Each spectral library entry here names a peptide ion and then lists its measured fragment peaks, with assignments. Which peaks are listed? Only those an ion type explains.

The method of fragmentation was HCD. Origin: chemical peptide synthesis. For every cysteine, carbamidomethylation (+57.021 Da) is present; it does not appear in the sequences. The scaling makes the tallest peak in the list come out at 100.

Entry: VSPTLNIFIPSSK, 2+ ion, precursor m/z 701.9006
(120.081) 6 [immonium F] | (129.102) 3 [y1-H2O] |
(147.113) 3 [y1] | (159.113) 2 [a2] |
(171.113) 4 [int(PT-CO)] | (187.108) 7 [b2] |
(199.108) 2 [int(PT)] | (400.218) 3 [y4-H2O] |
(418.229) 57 [y4] | (426.236) 2 [int(PTLN)] |
(531.315) 11 [y5] | (539.320) 3 [int(PTLNI)] |
(599.846) 8 [y11-H2O 2+] | (600.337) 2 [y11-NH3 2+] |
(608.850) 100 [y11 2+] | (652.365) 7 [y12 2+] |
(678.382) 9 [y6] | (692.890) 6 [prec-H2O 2+] |
(693.381) 4 [prec-NH3 2+] | (791.467) 3 [y7] |
(855.464) 5 [b8-NH3] | (905.509) 8 [y8] |
(967.564) 3 [b9-H2O] | (968.544) 5 [b9-NH3] |
(985.570) 10 [b9] | (1018.598) 5 [y9] |
(1119.643) 3 [y10] | (1216.695) 11 [y11]
Confidence: high

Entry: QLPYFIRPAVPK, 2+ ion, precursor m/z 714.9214
(120.081) 4 [immonium F] | (129.102) 19 [y1-H2O] |
(136.076) 9 [immonium Y] | (147.113) 10 [y1] |
(197.128) 12 [int(VP)] | (214.155) 47 [a2] |
(224.139) 14 [b2-H2O] | (226.156) 6 [y2-H2O] |
(242.150) 25 [b2] | (244.165) 50 [y2] |
(511.328) 6 [y5] | (594.351) 100 [y10 2+] |
(650.893) 6 [y11 2+] | (667.427) 7 [y6] |
(705.917) 36 [prec-H2O 2+] | (706.414) 85 [prec-NH3 2+] |
(780.512) 7 [y7] | (927.580) 8 [y8] |
(1090.635) 5 [y9] | (1168.645) 13 [b10-NH3] |
(1185.678) 26 [b10] | (1187.692) 82 [y10]
Confidence: high